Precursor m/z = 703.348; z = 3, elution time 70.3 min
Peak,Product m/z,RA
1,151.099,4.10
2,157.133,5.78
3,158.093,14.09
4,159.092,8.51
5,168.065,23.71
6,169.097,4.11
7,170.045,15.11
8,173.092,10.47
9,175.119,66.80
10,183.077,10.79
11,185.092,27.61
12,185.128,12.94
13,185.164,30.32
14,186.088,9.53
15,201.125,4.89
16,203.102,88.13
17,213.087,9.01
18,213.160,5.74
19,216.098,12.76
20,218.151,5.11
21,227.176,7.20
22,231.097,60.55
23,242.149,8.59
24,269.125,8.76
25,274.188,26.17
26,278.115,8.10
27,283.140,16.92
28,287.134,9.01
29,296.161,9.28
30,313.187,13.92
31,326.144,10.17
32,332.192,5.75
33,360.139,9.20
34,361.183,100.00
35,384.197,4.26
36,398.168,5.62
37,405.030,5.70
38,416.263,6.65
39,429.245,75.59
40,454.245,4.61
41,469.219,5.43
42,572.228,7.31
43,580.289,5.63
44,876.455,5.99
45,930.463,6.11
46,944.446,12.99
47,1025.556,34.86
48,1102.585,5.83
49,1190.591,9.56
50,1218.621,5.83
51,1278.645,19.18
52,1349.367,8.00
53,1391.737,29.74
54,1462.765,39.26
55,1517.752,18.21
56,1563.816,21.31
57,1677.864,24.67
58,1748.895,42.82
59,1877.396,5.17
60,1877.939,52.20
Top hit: TEEANTALAFVSLREDGER
Probability: 99%
Not ruled out: none found
Mods: none
Formula: C88H142N26O34
Theoretical neutral mass: 2107.0182 Da
Cleavages seen: 9 of 18
Protein: PfkB carbohydrate kinase family protein (BG04_3460, A0A0B6AK37)
Position in protein: 83-101
Protein's organism: Priestia megaterium
Fragment assignments: internal AL-CO 157.133; y1-NH3 158.093; internal TA 173.092; y1 175.119; internal AL 185.128; internal AN 186.088; internal SL 201.125; a2 203.102; b2-H2O 213.087; internal NT 216.098; b2 231.097; y2-NH3 287.134; b3 360.139; y3 361.183; y17-H2O 2+ 930.463; y8-NH3 944.446; y10-NH3 1190.591; y11 1278.645; y12 1391.737; y13 1462.765; y14 1563.816; y15 1677.864; y16 1748.895; y17 1877.939

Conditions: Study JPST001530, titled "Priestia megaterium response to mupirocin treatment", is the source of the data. This sample is of Priestia megaterium NBRC 15308 = ATCC 14581 origin. Enzyme used for proteolysis: trypsin. Recorded on Q Exactive.